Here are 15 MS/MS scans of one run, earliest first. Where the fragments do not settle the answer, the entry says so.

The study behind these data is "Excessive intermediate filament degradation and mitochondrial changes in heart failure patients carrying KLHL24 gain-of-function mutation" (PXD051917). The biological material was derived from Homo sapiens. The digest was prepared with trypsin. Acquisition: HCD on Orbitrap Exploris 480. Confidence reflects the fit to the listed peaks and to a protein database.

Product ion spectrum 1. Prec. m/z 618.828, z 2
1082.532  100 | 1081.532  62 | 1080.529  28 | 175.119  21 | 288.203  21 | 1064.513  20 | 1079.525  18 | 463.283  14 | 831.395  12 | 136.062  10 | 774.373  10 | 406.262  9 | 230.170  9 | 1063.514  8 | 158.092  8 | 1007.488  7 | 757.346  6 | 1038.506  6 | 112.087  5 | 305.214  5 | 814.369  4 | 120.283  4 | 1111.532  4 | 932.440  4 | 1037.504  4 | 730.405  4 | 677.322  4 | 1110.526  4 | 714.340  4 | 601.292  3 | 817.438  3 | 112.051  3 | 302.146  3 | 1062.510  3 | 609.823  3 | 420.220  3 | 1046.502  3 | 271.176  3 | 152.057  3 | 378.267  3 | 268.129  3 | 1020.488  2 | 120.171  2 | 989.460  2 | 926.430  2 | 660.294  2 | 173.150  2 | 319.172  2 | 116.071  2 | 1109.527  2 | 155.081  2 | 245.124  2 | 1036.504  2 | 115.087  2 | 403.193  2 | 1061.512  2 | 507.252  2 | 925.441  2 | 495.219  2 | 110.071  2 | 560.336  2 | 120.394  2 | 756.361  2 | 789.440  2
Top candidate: [TMTpro]-TGPP[Oxidation]GSTGSR
Confidence: 75%
Other possibilities: anything else (25%)
Interpreted peaks: imm R-17 112.09 | y1-17 158.09 | y1 175.12 | y2-17 245.12 | internal GPP[Oxidation] 268.13 | y3-17 302.15 | whole tag 305.21 | y3 319.17 | a1 378.27 | y4-17 403.19 | b1 406.26 | y4 420.22 | b2 463.28 | y5 507.25 | b3 560.34 | prec-18^2 609.82 | y7-17 660.29 | y7 677.32 | b5 730.41 | y8-18 756.36 | y8-17 757.35 | y8 774.37 | a6 789.44 | y9-17 814.37 | b6 817.44 | y9 831.40

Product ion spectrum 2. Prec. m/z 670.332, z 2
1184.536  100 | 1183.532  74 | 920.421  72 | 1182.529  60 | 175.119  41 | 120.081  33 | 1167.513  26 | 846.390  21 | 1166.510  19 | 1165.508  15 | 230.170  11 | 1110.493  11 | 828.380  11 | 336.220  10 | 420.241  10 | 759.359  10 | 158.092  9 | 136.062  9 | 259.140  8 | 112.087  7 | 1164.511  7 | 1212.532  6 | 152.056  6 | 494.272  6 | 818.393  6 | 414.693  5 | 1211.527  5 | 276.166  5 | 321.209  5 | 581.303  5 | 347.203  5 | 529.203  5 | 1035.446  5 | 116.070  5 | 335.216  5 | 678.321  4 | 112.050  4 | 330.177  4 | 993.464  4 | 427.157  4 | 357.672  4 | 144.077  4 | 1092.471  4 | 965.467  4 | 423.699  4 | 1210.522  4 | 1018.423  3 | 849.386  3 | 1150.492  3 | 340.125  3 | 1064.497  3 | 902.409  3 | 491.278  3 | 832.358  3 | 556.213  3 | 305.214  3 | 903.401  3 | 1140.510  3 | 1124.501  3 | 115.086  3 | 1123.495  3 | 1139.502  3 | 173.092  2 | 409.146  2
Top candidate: [TMTpro]-DANGN[Ammonia-loss]SFATR
Confidence: 50%
Other possibilities: [TMTpro]-DAN[Ammonia-loss]GNSFATR (25%); anything else (25%)
These differ only in where the modification sits.
Interpreted peaks under the best match: imm R-17 112.09 | imm F 120.08 | y1-17 158.09 | y1 175.12 | y2-17 259.14 | y2 276.17 | whole tag 305.21 | y3-17 330.18 | internal ANGN[Ammonia-loss] 340.13 | y3 347.20 | b1 420.24 | b2 491.28 | y4 494.27 | y5 581.30 | y6 678.32 | b5 759.36 | a6 818.39 | b6-18 828.38 | y8-17 832.36 | b6 846.39 | y8 849.39 | y9-18 902.41 | y9-17 903.40 | y9 920.42 | a7 965.47 | b7 993.46 | b8 1064.50

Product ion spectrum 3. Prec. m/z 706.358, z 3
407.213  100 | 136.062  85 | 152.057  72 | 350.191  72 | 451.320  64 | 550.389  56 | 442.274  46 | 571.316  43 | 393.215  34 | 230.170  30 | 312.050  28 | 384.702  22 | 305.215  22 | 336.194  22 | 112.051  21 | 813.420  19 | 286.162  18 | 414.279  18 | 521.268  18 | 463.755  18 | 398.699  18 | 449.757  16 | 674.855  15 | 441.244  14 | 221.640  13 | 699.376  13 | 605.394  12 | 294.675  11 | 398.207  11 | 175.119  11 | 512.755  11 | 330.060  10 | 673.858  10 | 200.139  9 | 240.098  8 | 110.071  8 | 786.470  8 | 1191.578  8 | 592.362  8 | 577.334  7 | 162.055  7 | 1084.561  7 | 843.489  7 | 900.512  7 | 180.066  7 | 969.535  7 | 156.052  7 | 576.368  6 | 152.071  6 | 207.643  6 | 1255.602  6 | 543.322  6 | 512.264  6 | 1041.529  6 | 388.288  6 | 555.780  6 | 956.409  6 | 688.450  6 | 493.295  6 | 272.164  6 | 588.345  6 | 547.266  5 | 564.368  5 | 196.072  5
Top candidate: unidentified

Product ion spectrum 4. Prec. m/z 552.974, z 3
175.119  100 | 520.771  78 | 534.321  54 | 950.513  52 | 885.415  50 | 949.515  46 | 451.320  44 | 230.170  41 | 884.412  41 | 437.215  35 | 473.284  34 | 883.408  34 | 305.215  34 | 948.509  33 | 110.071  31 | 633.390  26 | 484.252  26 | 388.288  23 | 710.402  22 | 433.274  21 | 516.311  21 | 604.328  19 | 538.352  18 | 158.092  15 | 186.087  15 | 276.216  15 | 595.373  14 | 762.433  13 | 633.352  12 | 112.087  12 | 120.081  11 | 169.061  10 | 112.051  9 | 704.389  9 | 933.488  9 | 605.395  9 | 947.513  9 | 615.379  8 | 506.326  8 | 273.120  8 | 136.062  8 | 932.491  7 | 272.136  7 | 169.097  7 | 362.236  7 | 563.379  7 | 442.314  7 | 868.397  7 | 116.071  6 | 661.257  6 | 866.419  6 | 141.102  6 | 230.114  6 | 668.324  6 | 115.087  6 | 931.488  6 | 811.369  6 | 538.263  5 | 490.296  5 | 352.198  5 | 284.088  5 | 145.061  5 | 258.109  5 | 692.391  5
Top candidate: [TMTpro]-GATVEGQN[Deamidated]GSK[TMTpro]
Confidence: 90%
Other possibilities: none found
Bonds covered: 9 of 10
Interpreted peaks: whole tag 305.22 | b1 362.24 | b2 433.27 | y1 451.32 | a3 506.33 | b3-18 516.31 | b3 534.32 | y2 538.35 | y3 595.37 | a4 605.40 | b4-18 615.38 | b4 633.39 | y4-18 692.39 | y4 710.40 | b5 762.43 | b7 947.51

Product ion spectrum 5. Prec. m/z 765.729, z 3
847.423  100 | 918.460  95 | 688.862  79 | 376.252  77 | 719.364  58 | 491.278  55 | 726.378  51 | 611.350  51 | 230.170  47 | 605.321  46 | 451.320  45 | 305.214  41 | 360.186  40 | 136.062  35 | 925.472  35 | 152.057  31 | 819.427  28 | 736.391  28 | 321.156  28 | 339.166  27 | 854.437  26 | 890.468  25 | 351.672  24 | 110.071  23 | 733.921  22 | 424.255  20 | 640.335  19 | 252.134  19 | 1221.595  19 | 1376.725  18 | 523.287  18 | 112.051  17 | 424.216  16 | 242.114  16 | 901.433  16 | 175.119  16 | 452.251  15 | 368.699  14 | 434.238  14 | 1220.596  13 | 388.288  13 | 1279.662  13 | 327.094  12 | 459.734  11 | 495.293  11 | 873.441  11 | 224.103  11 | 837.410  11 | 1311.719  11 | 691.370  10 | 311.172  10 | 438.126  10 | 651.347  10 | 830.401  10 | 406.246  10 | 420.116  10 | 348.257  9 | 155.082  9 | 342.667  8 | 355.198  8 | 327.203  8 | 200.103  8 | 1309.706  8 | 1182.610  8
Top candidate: [TMTpro]-ADNNQAPPGSIAQDC[Carbamidomethyl]K[TMTpro] with an M+1 precursor
Confidence: 99%
Other possibilities: none found
Bonds covered: 13 of 15
Interpreted peaks: internal PG 155.08 | internal QA 200.10 | internal PGS-18 224.10 | internal PGS 242.11 | internal PPG 252.13 | whole tag 305.21 | internal PPGS 339.17 | a1 348.26 | internal PGSI 355.20 | b1 376.25 | y1 451.32 | internal PPGSI 452.25 | b2 491.28 | internal PPGSIA 523.29 | b3 605.32 | y2 611.35 | y9^2 640.34 | y10^2 688.86 | a4 691.37 | b4 719.36 | y3 726.38 | a5 819.43 | b5-17 830.40 | y4-17 837.41 | b5 847.42 | y4 854.44 | a6 890.47 | b6-17 901.43 | b6 918.46 | y5 925.47 | y8 1182.61 | y9 1279.66 | y10 1376.73

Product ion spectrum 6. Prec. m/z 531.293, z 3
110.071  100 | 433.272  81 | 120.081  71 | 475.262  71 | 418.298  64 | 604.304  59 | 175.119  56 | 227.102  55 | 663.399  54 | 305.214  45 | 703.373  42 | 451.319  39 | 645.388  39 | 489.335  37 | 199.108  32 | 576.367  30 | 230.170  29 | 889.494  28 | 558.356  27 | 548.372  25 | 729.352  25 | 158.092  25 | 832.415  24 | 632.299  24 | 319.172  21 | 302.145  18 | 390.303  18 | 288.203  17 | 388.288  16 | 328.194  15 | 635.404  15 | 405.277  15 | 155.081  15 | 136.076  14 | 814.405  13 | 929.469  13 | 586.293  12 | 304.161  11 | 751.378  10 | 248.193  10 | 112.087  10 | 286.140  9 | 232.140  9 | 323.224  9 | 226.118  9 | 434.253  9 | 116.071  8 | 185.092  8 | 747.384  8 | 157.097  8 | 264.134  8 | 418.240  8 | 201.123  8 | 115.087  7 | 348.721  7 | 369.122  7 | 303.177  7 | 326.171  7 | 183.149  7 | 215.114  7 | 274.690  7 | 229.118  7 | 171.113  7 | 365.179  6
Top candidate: [TMTpro]-LASSPEVEGVSGR
Confidence: 99%
Other possibilities: none found
Bonds covered: 12 of 12; Specificity: one end was not made by the enzyme
Interpreted peaks: imm R-17 112.09 | internal GV 157.10 | y1-17 158.09 | y1 175.12 | internal SP 185.09 | internal PE-28 199.11 | internal EV-28 201.12 | y2-17 215.11 | internal PE 227.10 | internal EV 229.12 | y2 232.14 | internal VEG 286.14 | y3-17 302.15 | whole tag 305.21 | y3 319.17 | internal PEV 326.17 | a1 390.30 | y4 418.24 | b1 418.30 | y5 475.26 | b2 489.34 | a3 548.37 | b3-18 558.36 | b3 576.37 | y6-18 586.29 | y6 604.30 | a4 635.40 | b4-18 645.39 | b4 663.40 | y7 703.37 | y8-18 814.41 | y8 832.42 | b6 889.49 | y9 929.47

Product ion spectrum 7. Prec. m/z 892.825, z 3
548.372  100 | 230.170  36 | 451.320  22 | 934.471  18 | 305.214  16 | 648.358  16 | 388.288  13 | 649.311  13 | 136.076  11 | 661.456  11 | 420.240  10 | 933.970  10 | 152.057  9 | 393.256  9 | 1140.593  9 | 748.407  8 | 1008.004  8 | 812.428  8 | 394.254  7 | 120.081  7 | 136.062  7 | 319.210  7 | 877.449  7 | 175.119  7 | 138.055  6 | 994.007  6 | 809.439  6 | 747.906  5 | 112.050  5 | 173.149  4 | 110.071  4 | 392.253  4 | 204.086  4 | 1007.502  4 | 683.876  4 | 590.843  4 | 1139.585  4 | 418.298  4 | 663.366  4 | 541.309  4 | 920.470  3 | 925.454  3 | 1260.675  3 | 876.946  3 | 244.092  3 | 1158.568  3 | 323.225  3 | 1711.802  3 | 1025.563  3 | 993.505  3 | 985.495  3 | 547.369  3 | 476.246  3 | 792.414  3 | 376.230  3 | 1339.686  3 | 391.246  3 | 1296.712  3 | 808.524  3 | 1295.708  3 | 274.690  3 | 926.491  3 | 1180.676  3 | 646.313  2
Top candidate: [TMTpro]-DNDK[TMTpro]VDAQEENFLPK[TMTpro] with an M+2 precursor
Confidence: 99%
Other possibilities: none found
Bonds covered: 13 of 14
Interpreted peaks: imm F 120.08 | internal EN 244.09 | y2^2 274.69 | whole tag 305.21 | b1 420.24 | y1 451.32 | b4^2 541.31 | y2 548.37 | b5^2 590.84 | b6^2 648.36 | b3 649.31 | y3 661.46 | b7^2 683.88 | b8^2 747.91 | b8^2 13C 748.41 | y4 808.52 | b9^2 812.43 | b10^2 876.95 | b10^2 13C 877.45 | b11-17^2 925.45 | b11^2 933.97 | b11^2 13C 934.47 | b12^2 1007.50 | b12^2 13C 1008.00 | b5 1180.68 | b6 1295.71 | b6 13C 1296.71

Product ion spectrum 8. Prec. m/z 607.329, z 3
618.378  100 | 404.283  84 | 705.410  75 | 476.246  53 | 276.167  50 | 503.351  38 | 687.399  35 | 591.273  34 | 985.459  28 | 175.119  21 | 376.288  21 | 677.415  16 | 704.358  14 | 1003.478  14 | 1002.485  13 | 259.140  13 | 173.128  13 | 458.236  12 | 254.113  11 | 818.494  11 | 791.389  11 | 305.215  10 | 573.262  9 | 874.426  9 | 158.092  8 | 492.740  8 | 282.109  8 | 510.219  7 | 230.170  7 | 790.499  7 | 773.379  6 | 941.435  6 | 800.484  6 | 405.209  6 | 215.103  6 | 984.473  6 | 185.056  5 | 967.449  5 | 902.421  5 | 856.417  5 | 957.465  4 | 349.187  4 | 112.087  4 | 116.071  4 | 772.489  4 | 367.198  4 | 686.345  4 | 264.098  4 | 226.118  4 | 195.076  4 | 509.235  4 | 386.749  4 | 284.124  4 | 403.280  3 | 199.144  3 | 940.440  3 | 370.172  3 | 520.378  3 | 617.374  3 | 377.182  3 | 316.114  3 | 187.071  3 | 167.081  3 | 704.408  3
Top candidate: [TMTpro]-VVDSLQT[Dehydrated]SLDAETR
Confidence: 80%
Other possibilities: [TMTpro]-VVDSLQTS[Dehydrated]LDAETR (10%)
These differ only in where the modification sits.
Interpreted peaks under the best match: imm R-17 112.09 | y1-17 158.09 | y1 175.12 | internal DA 187.07 | internal VD 215.10 | y2-17 259.14 | y2 276.17 | whole tag 305.22 | internal DAE 316.11 | a1 376.29 | b1 404.28 | y3 405.21 | y4-18 458.24 | y4 476.25 | y9-18^2 492.74 | b2 503.35 | y5-18 573.26 | y5 591.27 | b3 618.38 | a4 677.42 | y6-18 686.35 | b4-18 687.40 | y6 704.36 | b4 705.41 | y7-18 773.38 | a5 790.50 | y7 791.39 | b5-18 800.48 | b5 818.49 | y8-18 856.42 | y8 874.43 | y9-18 984.47 | y9-17 985.46 | y9 1002.49

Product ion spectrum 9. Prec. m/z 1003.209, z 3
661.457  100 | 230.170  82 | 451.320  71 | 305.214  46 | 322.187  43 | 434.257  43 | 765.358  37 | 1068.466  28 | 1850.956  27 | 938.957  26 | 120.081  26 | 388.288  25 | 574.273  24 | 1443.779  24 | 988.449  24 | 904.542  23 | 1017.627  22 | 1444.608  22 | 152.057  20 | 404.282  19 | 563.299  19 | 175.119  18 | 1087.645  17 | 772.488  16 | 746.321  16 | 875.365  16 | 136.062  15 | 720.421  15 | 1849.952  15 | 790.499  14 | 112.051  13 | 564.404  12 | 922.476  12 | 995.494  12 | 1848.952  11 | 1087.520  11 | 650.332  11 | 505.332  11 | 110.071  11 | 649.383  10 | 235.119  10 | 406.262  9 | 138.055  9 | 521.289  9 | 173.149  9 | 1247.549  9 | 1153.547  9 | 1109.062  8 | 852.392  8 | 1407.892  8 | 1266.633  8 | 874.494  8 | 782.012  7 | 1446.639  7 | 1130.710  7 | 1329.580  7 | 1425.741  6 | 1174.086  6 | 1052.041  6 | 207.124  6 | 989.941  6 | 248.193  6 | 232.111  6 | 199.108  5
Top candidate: [TMTpro]-ESEDSTDFNDK[TMTpro]ILNEPLK[TMTpro] with an M+1 precursor
Confidence: 99%
Other possibilities: none found
Bonds covered: 15 of 17
Interpreted peaks: imm F 120.08 | whole tag 305.21 | a1 406.26 | b1 434.26 | y1 451.32 | b2 521.29 | y2 564.40 | b3 650.33 | y3 661.46 | b4 765.36 | y4-18 772.49 | y8^2 782.01 | y4 790.50 | b5 852.39 | y5 904.54 | b11^2 938.96 | b12^2 995.49 | y6 1017.63 | b13^2 1052.04 | b7 1068.47 | b14^2 1109.06 | y7 1130.71 | b9 1329.58 | b10 1444.61

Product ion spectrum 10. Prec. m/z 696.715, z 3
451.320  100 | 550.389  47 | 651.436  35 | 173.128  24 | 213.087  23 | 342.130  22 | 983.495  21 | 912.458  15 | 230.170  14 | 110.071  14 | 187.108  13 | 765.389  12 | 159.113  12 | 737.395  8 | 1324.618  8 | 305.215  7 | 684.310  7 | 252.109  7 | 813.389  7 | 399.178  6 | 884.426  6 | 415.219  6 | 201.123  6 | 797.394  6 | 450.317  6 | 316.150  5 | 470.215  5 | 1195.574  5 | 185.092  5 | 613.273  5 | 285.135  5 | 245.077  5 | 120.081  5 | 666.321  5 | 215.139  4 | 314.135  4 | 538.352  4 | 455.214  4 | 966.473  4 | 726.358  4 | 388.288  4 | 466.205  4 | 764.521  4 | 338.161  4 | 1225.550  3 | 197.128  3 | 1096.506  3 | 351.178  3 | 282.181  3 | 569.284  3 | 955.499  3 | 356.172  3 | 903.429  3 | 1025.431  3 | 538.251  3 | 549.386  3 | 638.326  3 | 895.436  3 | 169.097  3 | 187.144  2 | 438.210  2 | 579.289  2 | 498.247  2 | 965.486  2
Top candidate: VSLDVNHFAPDELTVK[TMTpro]
Confidence: 99%
Other possibilities: none found
Bonds covered: 10 of 15
Interpreted peaks: imm H 110.07 | imm F 120.08 | a2 159.11 | b2-18 169.10 | internal SL-28 173.13 | internal PD-28 185.09 | b2 187.11 | internal LT-28 187.14 | internal LT-18 197.13 | internal SL 201.12 | internal PD 213.09 | internal LT 215.14 | internal DE 245.08 | internal NH 252.11 | b3-18 282.18 | internal HF 285.14 | whole tag 305.22 | internal SLD 316.15 | internal PDE 342.13 | internal VNH 351.18 | internal HFA 356.17 | internal NHF 399.18 | b4 415.22 | y1 451.32 | internal PDEL 455.21 | internal DVNH 466.21 | internal NHFA 470.22 | internal VNHF 498.25 | y2 550.39 | y3 651.44 | a7 737.40 | y4 764.52 | b7 765.39 | b8-17 895.44 | b8 912.46 | a9 955.50 | b9-18 965.49 | b9-17 966.47 | b9 983.50 | b11 1195.57 | b12 1324.62

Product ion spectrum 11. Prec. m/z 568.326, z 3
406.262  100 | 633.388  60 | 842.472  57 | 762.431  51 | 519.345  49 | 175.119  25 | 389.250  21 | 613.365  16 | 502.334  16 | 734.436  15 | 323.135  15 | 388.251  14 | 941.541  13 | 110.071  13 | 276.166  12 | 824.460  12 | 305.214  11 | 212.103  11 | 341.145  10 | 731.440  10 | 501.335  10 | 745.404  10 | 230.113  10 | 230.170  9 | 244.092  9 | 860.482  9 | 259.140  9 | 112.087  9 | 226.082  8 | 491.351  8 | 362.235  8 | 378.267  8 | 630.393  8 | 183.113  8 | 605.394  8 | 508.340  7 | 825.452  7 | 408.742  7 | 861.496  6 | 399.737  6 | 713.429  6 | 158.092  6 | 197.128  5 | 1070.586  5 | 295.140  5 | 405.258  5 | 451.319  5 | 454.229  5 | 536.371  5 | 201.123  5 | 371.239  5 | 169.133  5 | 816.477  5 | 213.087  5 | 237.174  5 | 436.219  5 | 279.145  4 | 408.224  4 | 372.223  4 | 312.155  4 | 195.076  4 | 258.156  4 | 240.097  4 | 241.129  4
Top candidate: [TMTpro]-TINEVE[Dehydrated]TQILTR
Confidence: 55%
Other possibilities: [TMTpro]-TINEVET[Dehydrated]QILTR (35%)
These differ only in where the modification sits.
Interpreted peaks under the best match: imm R-17 112.09 | y1-17 158.09 | y1 175.12 | internal E[Dehydrated]T-18 195.08 | internal TQ-18 212.10 | internal E[Dehydrated]T 213.09 | internal NE-18 226.08 | internal TQ 230.11 | internal NE 244.09 | y2-18 258.16 | y2-17 259.14 | y2 276.17 | whole tag 305.21 | internal VE[Dehydrated]T 312.16 | internal E[Dehydrated]TQ-18 323.14 | internal E[Dehydrated]TQ 341.15 | y3-18 371.24 | y3-17 372.22 | a1 378.27 | y3 389.25 | b1 406.26 | internal E[Dehydrated]TQI 454.23 | a2 491.35 | b2-18 501.34 | y4 502.33 | b2 519.35 | a3 605.39 | y5-17 613.37 | y5 630.39 | b3 633.39 | y6-18 713.43 | y6 731.44 | a4 734.44 | b4-17 745.40 | b4 762.43 | y7-18 824.46 | y7-17 825.45 | y7 842.47 | b5 861.50 | y8 941.54 | y9 1070.59

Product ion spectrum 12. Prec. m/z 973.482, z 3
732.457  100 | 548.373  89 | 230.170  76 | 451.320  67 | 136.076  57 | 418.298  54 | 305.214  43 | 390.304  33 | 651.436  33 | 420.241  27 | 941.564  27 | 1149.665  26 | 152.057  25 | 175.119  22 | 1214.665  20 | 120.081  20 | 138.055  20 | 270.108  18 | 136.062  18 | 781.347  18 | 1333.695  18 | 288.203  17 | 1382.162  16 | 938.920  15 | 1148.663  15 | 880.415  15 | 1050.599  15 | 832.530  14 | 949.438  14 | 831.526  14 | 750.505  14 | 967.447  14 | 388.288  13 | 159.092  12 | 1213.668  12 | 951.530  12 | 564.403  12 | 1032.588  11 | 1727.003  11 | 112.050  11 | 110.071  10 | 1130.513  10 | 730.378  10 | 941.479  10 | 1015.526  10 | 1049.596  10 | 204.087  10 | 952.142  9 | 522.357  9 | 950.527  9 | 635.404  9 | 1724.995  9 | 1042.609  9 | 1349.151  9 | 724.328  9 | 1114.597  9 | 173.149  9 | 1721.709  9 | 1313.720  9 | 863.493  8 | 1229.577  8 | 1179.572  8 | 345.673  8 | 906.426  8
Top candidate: [TMTpro]-DGSC[Carbamidomethyl]GVSYVVQEPGDYEVSIK[TMTpro] + a sodium ion in place of a proton (+21.982 Da) (site open)
Confidence: 90%
Other possibilities: none found
Interpreted peaks: imm Y 136.08 | internal PGD 270.11 | whole tag 305.21 | b1 420.24 | y1 451.32 | y2 564.40 | y3 651.44 | b4 724.33 | y4 750.51 | b5 781.35 | b6 880.42 | b7-18 949.44 | b7 967.45 | y6 1042.61 | b8 1130.51 | y8 1214.67 | b9 1229.58

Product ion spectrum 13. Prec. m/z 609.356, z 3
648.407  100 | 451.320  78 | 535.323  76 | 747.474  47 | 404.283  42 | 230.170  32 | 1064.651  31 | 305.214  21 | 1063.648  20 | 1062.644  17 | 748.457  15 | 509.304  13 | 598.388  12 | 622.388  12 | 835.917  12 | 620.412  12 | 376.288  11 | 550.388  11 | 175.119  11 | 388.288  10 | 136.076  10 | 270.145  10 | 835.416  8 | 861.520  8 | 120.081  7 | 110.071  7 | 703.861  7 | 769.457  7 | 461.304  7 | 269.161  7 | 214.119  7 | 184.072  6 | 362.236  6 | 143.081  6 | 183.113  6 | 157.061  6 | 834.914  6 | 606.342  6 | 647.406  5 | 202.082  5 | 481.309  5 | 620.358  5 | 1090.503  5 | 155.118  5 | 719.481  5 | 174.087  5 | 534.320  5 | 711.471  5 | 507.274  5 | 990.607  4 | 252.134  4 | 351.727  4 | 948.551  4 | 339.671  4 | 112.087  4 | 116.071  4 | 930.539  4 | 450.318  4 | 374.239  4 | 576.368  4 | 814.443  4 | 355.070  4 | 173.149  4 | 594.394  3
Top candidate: [TMTpro]-VMLVNS[Dehydrated]MNTVK[TMTpro]
Confidence: 45%
Other possibilities: [TMTpro]-VMLVNSMNT[Dehydrated]VK[TMTpro] (10%); anything else (45%)
These differ only in where the modification sits.
Interpreted peaks under the best match: internal NS[Dehydrated] 184.07 | internal VN 214.12 | whole tag 305.21 | y4-18^2 374.24 | a1 376.29 | b1 404.28 | y1 451.32 | b2 535.32 | y2 550.39 | a3 620.41 | b3 648.41 | a4 719.48 | b4 747.47 | y4-17 748.46 | b5 861.52 | b6 930.54

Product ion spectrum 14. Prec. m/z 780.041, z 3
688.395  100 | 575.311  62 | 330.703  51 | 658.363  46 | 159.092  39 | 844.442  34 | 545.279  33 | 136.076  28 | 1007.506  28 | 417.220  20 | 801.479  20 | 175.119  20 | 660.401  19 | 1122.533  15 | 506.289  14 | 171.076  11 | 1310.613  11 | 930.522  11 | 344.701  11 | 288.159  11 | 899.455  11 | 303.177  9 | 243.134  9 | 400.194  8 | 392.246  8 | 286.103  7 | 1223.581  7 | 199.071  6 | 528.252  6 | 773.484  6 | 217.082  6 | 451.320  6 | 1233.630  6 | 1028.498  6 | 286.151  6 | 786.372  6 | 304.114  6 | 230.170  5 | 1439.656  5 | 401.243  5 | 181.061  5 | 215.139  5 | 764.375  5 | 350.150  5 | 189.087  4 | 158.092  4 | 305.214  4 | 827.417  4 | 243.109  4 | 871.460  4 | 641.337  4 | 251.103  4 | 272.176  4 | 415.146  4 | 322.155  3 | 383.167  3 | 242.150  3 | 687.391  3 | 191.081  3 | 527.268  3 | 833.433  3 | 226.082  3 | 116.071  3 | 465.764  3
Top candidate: [TMTpro]-SNS[Phospho]LLESTDYWLQNQR
Confidence: 99%
Other possibilities: none found
Bonds covered: 14 of 15
Interpreted peaks: imm Y 136.08 | y1-17 158.09 | imm W 159.09 | internal ST-18 171.08 | y1 175.12 | internal ST 189.09 | internal ES-18 199.07 | internal LE-28 215.14 | internal ES 217.08 | internal LQ 242.15 | internal QN 243.11 | internal LE 243.13 | internal STD-18 286.10 | y2-17 286.15 | y2 303.18 | internal STD 304.11 | whole tag 305.21 | internal YW-28 322.16 | internal YW 350.15 | b1 392.25 | y3-17 400.19 | y3 417.22 | b2 506.29 | y4-18 527.27 | y4-17 528.25 | y4 545.28 | b3-98 575.31 | y5-17 641.34 | y5 658.36 | b4-98 688.40 | b4 786.37 | b5-98 801.48 | y6-17 827.42 | y6 844.44 | a5 871.46 | b5 899.46 | b6-98 930.52 | y7 1007.51 | b6 1028.50 | y8 1122.53 | y9 1223.58 | b9-98 1233.63 | y10 1310.61 | y11 1439.66

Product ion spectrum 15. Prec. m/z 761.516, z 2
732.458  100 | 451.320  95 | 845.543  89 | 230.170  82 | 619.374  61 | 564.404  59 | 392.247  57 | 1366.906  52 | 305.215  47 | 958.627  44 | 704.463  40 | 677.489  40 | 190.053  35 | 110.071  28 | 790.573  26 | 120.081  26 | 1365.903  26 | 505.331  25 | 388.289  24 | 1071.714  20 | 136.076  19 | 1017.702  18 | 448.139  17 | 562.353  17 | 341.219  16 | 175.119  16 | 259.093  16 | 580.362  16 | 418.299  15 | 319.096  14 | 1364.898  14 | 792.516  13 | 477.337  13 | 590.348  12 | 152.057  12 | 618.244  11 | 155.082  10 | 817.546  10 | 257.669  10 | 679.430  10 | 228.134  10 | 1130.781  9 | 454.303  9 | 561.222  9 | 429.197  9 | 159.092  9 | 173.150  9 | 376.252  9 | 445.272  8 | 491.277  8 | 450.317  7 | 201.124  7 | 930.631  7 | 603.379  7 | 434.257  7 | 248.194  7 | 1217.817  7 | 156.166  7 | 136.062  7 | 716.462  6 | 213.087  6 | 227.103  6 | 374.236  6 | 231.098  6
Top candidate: [TMTpro]-SIGGIIILK[TMTpro]
Confidence: 99%
Other possibilities: none found
Bonds covered: 8 of 8; Specificity: one end was not made by the enzyme
Interpreted peaks: internal IGG 228.13 | whole tag 305.22 | internal IGGI 341.22 | b1 392.25 | y1 451.32 | a2 477.34 | b2 505.33 | b3 562.35 | y2 564.40 | b4 619.37 | y3 677.49 | a5 704.46 | b5 732.46 | y4 790.57 | a6 817.55 | b6 845.54 | a7 930.63 | b7 958.63 | y7 1017.70 | b8 1071.71 | y8 1130.78